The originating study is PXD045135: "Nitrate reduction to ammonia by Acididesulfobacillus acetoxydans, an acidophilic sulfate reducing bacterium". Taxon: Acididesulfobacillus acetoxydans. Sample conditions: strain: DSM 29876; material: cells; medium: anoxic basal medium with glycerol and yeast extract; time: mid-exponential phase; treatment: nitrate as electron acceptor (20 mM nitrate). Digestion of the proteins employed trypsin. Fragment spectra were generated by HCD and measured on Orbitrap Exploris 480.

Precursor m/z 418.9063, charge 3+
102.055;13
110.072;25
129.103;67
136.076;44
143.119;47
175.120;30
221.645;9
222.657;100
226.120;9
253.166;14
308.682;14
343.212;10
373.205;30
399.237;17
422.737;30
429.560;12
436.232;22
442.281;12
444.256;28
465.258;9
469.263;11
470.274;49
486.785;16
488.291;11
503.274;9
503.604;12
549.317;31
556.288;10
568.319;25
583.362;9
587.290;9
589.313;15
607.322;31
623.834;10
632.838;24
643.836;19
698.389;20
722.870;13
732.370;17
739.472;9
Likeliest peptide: HQGLLVYTAPR
ID confidence: 99%
Modifications: none | Chemical formula: C57H91N17O15 | Calculated mass: 1253.6881 Da | Intensity explained: 28% | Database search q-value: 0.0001 | Source protein: 23S rRNA (Guanosine-2'-O-)-methyltransferase RlmB (DEACI_0724, A0A8S0Y1X7) | Position in protein: 67-77 | Organism: Acididesulfobacillus acetoxydans | Precursor neutral mass: 1253.697 Da | Order not fixed by the main ion series: H1-L4, A9-P10
Peak identities: 175.120 -> y_1; 343.212 -> y_3; 444.256 -> y_4; 607.322 -> y_5; 436.232 -> b_4; 549.317 -> b_5; 589.313 -> y_5-H2O; 486.785 -> y_9-NH3²⁺; 110.072 -> immonium H; 136.076 -> immonium Y